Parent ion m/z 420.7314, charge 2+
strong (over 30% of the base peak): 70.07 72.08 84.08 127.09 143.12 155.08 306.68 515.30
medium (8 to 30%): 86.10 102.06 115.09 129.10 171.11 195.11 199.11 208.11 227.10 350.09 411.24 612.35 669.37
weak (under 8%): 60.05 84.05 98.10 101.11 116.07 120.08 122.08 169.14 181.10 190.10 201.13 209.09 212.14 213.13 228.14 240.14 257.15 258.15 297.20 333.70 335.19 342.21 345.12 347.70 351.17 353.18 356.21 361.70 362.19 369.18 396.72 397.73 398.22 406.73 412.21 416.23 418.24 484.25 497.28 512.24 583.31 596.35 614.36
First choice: unassigned
Measured neutral mass: 839.448 Da
Several fragments fit a peptide of similar m/z: GLGPPGRSV [z=2] - 171.11 b2 | 228.14 b3 | 418.24 y4 | 515.30 y5 | 612.35 y6 | 669.37 y7

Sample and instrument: Taxonomy: Homo sapiens. Experimental condition: strain: HAP1; material: cultured cells; extract: HLA class I immunopeptides (W6/32 immunoprecipitation). No protease was used to prepare these peptides. Instrument and fragmentation method: Q Exactive HF, HCD.